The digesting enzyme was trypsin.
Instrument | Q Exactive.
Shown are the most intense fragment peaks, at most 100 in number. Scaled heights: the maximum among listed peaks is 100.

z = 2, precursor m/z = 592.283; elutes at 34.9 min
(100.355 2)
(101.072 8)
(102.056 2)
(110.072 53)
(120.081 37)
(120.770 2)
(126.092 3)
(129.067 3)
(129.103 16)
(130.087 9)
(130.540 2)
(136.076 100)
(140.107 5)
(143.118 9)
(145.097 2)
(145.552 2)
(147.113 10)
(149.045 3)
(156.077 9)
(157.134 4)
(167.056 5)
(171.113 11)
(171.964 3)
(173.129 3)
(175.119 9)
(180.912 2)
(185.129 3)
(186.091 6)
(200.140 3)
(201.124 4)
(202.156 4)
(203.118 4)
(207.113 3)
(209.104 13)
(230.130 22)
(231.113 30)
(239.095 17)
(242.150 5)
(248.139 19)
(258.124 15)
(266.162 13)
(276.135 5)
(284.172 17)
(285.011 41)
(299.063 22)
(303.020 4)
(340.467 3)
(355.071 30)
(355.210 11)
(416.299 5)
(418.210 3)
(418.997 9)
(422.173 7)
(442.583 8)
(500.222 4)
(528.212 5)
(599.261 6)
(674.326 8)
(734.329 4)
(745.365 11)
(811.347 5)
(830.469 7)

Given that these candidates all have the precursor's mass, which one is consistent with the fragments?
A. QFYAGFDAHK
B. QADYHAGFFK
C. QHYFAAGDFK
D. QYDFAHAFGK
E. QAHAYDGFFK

QFYAGFDAHK, choice A. b and y ions that find a matching peak: 6 for A, 1 for B, 1 for C, 1 for D and 1 for E.

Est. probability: 0.99
What each peak is: 147.113 -> y1 | 284.172 -> y2 | 355.210 -> y3 | 674.326 -> y6 | 745.365 -> y7 | 276.135 -> b2 | 129.103 -> y1-H2O | 130.087 -> y1-NH3 | 266.162 -> y2-H2O | 258.124 -> b2-H2O | 422.173 -> b3-NH3 | 811.347 -> b7-H2O | 101.072 -> a1 | 248.139 -> a2 | 129.067 -> internal-AG | 209.104 -> internal-AH | 110.072 -> immonium H | 120.081 -> immonium F | 136.076 -> immonium Y